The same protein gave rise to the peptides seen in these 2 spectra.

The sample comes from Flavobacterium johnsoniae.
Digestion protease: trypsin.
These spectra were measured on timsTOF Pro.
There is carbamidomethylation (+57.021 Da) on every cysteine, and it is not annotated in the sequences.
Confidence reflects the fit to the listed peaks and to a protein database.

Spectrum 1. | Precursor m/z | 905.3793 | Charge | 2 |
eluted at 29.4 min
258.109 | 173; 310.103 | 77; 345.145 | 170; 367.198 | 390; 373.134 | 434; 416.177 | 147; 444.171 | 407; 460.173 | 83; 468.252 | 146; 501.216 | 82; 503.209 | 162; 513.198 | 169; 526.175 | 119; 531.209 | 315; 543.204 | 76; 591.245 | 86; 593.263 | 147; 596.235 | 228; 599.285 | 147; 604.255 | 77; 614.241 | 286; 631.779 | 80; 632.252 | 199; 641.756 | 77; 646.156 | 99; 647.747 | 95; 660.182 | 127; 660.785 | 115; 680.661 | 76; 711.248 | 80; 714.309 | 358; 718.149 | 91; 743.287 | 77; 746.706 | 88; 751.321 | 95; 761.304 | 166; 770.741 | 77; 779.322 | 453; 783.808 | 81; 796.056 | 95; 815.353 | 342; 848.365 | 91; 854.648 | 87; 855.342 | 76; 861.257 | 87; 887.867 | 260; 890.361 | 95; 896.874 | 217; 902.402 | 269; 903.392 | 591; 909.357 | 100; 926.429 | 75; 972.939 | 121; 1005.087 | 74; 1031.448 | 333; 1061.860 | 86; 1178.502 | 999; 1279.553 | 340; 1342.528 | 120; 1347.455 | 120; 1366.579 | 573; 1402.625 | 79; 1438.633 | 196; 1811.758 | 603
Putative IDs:
1. DAGEASTFESTDMTGYK, firm
Explained peaks: 367.198 = y3; 468.252 = y4; 599.285 = y5; 714.309 = y6; 815.353 = y7; 902.402 = y8; 1031.448 = y9; 1178.502 = y10; 1279.553 = y11; 1366.579 = y12; 373.134 = b4; 444.171 = b5; 531.209 = b6; 632.252 = b7; 779.322 = b8; 1342.528 = b13; 513.198 = b6-H2O; 614.241 = b7-H2O; 761.304 = b8-H2O; 890.361 = b9-H2O; 416.177 = a5; 503.209 = a6; 604.255 = a7; 751.321 = a8; 896.874 = prec-NH3^2; 258.109 = AGE internal

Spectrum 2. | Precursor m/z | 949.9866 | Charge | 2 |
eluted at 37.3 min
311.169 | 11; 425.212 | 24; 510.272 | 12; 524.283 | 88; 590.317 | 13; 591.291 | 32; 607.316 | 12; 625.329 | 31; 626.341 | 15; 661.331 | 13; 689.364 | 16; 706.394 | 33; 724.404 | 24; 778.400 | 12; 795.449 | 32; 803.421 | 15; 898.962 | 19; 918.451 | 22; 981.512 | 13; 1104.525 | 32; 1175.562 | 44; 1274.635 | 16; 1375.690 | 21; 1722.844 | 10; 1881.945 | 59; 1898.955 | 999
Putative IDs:
1. PVNNVTVAWDAAATNEVK, firm
Explained peaks: 590.317 = y5; 803.421 = y8; 918.451 = y9; 1104.525 = y10; 1175.562 = y11; 1274.635 = y12; 1375.690 = y13; 311.169 = b3; 425.212 = b4; 524.283 = b5; 625.329 = b6; 724.404 = b7; 795.449 = b8; 981.512 = b9; 607.316 = b6-H2O; 706.394 = b7-H2O; 778.400 = b8-NH3; 1898.955 = prec

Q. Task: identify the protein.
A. Susd and RagB outer membrane lipoprotein (SAMN05444388_10227, A0A1M5IBB6).

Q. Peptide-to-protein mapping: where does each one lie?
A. DAGEASTFESTDMTGYK (195-211), PVNNVTVAWDAAATNEVK (417-434).

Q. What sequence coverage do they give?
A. 35 of 526 residues, which is 7%.